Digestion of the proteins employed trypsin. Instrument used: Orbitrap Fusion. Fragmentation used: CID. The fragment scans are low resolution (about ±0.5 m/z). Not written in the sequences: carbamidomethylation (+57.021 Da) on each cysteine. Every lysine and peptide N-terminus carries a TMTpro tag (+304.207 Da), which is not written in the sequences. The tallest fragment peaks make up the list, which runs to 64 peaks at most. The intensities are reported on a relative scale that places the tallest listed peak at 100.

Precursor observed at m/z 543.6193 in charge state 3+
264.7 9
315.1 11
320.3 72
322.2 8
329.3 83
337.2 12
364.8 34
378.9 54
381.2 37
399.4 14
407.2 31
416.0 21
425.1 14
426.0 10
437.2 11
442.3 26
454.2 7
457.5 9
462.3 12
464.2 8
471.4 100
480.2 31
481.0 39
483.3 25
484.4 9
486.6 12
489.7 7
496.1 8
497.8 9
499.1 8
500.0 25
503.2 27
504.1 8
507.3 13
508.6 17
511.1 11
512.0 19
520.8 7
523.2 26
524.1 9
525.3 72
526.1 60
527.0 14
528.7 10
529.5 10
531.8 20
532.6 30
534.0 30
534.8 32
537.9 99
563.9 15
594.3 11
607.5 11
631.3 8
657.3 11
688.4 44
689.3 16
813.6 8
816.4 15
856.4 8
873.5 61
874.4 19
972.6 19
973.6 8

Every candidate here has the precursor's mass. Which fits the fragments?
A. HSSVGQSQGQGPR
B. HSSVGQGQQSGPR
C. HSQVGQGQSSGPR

Choice C, HSQVGQGQSSGPR.

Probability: 99%
Ions assigned: 329.3 is y3; 378.9 is b4++; 407.2 is b5++; 416.0 is y4; 437.2 is y9++; 442.3 is b1; 471.4 is b6++; 500.0 is b7++; 503.2 is y5; 504.1 is y5 isotope; 537.9 is p-H2O+++; 563.9 is b8++; 594.3 is y12++; 607.5 is b9++; 631.3 is y6; 657.3 is b3; 688.4 is y7; 689.3 is y7 isotope; 813.6 is b5; 816.4 is y8; 856.4 is y9-NH3; 873.5 is y9; 874.4 is y9 isotope; 972.6 is y10; 973.6 is y10 isotope